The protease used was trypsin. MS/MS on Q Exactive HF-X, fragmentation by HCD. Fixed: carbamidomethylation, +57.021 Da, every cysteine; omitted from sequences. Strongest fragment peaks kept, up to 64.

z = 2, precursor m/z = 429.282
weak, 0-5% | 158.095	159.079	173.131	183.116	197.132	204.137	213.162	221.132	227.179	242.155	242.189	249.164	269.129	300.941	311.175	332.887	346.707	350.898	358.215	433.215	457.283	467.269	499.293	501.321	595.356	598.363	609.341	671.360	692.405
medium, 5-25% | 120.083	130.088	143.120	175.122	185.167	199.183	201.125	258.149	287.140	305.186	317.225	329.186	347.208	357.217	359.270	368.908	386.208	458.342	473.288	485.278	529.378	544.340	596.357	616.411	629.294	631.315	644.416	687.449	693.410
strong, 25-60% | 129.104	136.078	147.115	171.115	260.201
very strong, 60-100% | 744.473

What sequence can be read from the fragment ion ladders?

The precursor's neutral mass is 856.549 Da, given m/z 429.282 and charge 2+.

y series (read from the C-terminus; start 19.018, water plus a proton):
y1 147.115: +128.097 = K
y2 260.201: +113.086 = L/I
y3 359.270: +99.069 = V
y4 458.342: +99.072 = V
y5 529.378: +71.036 = A
y6 616.411: +87.033 = S
y7 687.449: +71.038 = A
y8 744.473: +57.024 = G
Spacing between the final y ion and MH+: 113.08 = L/I

For the b series, read from the N-terminus and start from a proton (1.007):
b2 171.115: +170.108 = possibly A + V, or G + L/I
b3 242.155: +71.040 = A
b4 329.186: +87.031 = S
b6 499.293: +170.107 = possibly A + V, or G + L/I
b7 598.363: +99.070 = V
Gap between the last b ion and the whole peptide (MH+, less water): 241.18 = possibly K + L/I

Matched peptide: IGASAVVLK. Calculated mass: 856.538 Da. Caveat: nothing in these steps tells L from I.

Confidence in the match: high
Peak identities: 129.10 = y1-H2O | 130.09 = y1-NH3 | 143.12 = a2 | 147.12 = y1 | 159.08 = internal-AS | 171.12 = b2 | 185.17 = internal-VL-CO | 213.16 = internal-VL | 242.16 = b3 | 242.19 = y2-H2O | 258.15 = internal-SAV | 260.20 = y2 | 287.14 = internal-GASA | 311.18 = b4-H2O | 329.19 = b4 | 357.22 = internal-SAVV | 359.27 = y3 | 458.34 = y4 | 499.29 = b6 | 529.38 = y5 | 598.36 = b7 | 616.41 = y6 | 687.45 = y7 | 744.47 = y8